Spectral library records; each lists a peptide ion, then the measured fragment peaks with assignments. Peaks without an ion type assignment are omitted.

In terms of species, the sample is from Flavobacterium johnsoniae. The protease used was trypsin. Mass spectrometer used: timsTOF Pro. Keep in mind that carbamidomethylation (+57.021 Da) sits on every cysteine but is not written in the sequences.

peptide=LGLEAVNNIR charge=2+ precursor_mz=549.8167
385.244 14 a4
413.242 8 b4
484.272 19 b5
499.262 7 y4-NH3
516.289 8 y4
598.321 7 y5-NH3
615.354 11 y5
686.395 100 y6
815.435 48 y7
985.545 29 y9
Confidence: 99%

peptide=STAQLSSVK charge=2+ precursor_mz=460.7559
242.152 6 int. QL
420.244 33 y4
452.247 7 parent-NH3++
533.326 46 y5
643.384 4 y6-H2O
644.367 9 y6-NH3
661.390 24 y6
715.407 6 y7-NH3
732.422 100 y7
Confidence: 99%

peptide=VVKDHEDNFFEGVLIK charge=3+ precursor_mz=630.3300
354.681 22 b6++
412.207 19 b7++
469.225 19 b8++
529.374 18 y5
542.759 57 b9++
658.413 82 y6
680.805 13 b11++
805.476 40 y7
806.881 14 b14-NH3++
1084.487 13 b9
1690.848 100 y14
1789.926 92 y15
Confidence: 99%

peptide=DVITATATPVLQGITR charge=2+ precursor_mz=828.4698
276.168 4 y2
328.187 11 b3
411.223 17 b4-H2O
429.243 6 y4-NH3
446.274 15 y4
482.255 16 b5-H2O
500.270 8 b5
583.306 20 b6-H2O
601.315 15 b6
605.855 3 y12-NH3++
654.345 22 b7-H2O
656.373 11 y13-NH3++
664.893 4 y13++
672.358 24 b7
687.419 6 y6
712.414 8 y14-H2O++
755.388 18 b8-H2O
773.401 22 b8
883.537 100 y8
984.582 65 y9
1055.620 48 y10
1139.640 4 y11-NH3
1156.671 37 y11
1227.712 25 y12
1328.753 7 y13
Confidence: 99%